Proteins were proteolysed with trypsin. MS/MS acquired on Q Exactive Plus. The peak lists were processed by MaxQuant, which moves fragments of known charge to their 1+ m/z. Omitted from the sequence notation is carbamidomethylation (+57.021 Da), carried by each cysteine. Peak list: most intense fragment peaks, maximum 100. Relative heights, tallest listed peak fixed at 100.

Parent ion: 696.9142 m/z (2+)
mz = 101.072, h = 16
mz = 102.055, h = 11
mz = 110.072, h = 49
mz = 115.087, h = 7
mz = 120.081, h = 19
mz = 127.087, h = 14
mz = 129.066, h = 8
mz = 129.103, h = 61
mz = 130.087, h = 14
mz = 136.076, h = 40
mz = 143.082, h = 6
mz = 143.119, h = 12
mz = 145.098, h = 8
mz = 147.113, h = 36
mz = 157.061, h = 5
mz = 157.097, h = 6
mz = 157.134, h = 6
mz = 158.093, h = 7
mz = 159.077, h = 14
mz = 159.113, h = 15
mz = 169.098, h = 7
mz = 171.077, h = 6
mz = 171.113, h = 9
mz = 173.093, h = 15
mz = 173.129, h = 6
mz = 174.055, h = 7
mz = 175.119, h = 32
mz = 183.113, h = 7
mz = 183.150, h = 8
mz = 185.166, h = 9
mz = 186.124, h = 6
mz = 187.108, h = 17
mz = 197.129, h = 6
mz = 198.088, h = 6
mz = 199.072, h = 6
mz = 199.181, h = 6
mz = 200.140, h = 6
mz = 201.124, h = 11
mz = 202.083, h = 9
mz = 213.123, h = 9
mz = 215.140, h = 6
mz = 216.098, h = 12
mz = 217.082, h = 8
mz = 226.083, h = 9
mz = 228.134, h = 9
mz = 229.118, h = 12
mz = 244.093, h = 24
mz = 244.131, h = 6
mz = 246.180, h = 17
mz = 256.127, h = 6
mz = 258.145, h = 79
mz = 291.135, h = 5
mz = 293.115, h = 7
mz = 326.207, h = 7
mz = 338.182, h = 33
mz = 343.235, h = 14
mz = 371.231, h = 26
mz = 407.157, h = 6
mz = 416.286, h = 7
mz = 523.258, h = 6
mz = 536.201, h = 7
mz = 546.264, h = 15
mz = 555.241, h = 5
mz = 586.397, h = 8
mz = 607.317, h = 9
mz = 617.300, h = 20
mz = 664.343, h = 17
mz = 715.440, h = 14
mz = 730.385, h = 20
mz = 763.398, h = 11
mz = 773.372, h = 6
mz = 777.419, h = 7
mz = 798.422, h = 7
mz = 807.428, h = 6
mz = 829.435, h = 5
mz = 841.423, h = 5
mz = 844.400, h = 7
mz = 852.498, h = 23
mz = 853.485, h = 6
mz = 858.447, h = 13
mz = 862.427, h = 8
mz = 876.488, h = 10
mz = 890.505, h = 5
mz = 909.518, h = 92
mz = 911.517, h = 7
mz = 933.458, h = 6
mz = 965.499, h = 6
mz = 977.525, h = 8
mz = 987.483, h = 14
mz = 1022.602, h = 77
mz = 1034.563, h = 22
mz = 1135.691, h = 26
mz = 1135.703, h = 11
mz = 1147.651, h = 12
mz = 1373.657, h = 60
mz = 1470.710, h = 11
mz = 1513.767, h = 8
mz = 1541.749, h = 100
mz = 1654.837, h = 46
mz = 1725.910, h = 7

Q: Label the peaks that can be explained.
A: Imm-E 102.055; Imm-H 110.072; y1-H2O 129.103; y1-NH3 130.087; y1 147.113; b2 159.077; internal GIG 228.134; y2 246.180; b3 258.145; a4 343.235; b4 371.231; y4 416.286; y6 586.397; y7 715.440; b8 807.428; y8 852.498; y9 909.518; y10 1022.602; b11 1034.563; y11 1135.691; b12 1147.651

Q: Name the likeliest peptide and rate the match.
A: TGVILGHEGIGIVK
Assignment confidence: near certain, 99%
Other candidates: n/a

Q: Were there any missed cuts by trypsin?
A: It has none.